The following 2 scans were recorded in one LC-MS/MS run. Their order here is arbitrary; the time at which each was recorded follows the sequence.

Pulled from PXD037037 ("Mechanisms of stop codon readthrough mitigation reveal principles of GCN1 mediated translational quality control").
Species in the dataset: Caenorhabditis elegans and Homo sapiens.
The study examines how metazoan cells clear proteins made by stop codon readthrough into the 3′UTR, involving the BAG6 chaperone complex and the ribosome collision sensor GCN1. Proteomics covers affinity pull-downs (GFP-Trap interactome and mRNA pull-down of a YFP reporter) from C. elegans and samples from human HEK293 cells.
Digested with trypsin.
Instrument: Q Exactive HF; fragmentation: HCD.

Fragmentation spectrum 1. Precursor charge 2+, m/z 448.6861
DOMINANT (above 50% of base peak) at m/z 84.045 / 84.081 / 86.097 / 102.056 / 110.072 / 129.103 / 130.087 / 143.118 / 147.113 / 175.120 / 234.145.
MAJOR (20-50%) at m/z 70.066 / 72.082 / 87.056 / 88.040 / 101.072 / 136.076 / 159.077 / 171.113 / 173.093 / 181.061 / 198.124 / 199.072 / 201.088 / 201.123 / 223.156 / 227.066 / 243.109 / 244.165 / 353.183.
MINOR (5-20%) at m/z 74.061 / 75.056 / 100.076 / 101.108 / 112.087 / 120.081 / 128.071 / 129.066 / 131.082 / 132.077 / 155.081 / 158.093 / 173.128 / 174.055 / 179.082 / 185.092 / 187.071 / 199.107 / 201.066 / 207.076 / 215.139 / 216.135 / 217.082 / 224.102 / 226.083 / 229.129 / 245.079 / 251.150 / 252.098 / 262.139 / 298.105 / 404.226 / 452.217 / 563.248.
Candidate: EDAEW(diox)SK [90%]
Fragment matches:
ion	m/z
y1	147.113
y2	234.145
y3	452.217
b2	245.079
y1-H2O	129.103
y1-NH3	130.087
y2-H2O	216.135
y4-H2O	563.248
b2-H2O	227.066
b3-H2O	298.105
a1	102.056
a2	217.082
Imm-E-H2O	84.045
Imm-K-NH3	84.081
Imm-D	88.040
Imm-K	101.108
Retention time: 22.0 min

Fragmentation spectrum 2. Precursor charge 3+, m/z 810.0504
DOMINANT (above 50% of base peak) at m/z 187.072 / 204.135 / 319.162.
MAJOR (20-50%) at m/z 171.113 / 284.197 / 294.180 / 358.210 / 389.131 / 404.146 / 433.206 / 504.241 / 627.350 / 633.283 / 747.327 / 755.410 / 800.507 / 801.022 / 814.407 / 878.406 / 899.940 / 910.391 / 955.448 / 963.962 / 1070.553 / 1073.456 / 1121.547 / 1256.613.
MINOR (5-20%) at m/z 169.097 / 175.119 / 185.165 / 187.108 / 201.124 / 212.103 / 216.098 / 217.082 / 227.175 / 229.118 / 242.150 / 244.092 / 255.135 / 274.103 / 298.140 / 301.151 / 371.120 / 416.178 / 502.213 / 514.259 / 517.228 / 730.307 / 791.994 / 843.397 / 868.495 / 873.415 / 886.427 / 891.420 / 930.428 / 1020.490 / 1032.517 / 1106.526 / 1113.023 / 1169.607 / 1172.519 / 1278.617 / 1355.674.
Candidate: GESDLQLERIDVYYNEANN(deam)GK [98%]
Fragment matches:
ion	m/z
y2	204.135
y3	319.162
y4	433.206
y5	504.241
y6	633.283
y7	747.327
y8	910.391
y9	1073.456
y10	1172.519
y14 2+	843.397
y15 2+	899.940
y16 2+	963.962
y19 2+	1121.547
b2	187.072
b3	274.103
b4	389.131
b5	502.213
b11	1256.613
b12	1355.674
y2-NH3	187.108
y3-H2O	301.151
y4-NH3	416.178
y7-NH3	730.307
y15-NH3 2+	891.420
y16-NH3 2+	955.448
b4-H2O	371.120
int(DL-CO)	201.124
int(NE-CO)	216.098
int(ES)	217.082
int(DL)	229.118
int(LQ)	242.150
int(NE)	244.092
int(ERID)	514.259
Retention time: 114.5 min